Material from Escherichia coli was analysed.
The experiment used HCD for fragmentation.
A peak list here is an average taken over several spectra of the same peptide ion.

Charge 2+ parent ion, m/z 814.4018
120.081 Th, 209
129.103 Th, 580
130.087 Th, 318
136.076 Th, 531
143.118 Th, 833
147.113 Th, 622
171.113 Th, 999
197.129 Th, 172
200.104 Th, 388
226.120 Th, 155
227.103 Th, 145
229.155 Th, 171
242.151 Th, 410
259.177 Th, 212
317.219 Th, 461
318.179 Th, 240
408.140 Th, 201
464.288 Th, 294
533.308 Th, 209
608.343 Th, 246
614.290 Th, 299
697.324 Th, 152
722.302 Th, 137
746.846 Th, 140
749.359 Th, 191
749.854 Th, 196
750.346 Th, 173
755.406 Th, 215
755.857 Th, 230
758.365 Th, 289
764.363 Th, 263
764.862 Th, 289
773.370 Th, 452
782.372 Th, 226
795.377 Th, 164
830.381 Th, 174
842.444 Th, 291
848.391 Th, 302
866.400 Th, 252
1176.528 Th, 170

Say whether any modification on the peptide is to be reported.
Yes. To be listed: carboxylation on D7.

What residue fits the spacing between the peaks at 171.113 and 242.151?
Spacing 71.038 -> alanine (A), residue mass 71.037.

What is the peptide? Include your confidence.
{"GLAQGTD[Carboxy]VSFGSFGLK": "high, 99%"}

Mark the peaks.
147.113,y1
317.219,y3
464.288,y4
608.343,y6
755.406,y7
842.444,y8
171.113,b2
242.151,b3
129.103,y1-H2O
130.087,y1-NH3
533.308,y5-H2O
143.118,a2
200.104,internal AQ
318.179,internal FGL
120.081,imm(F)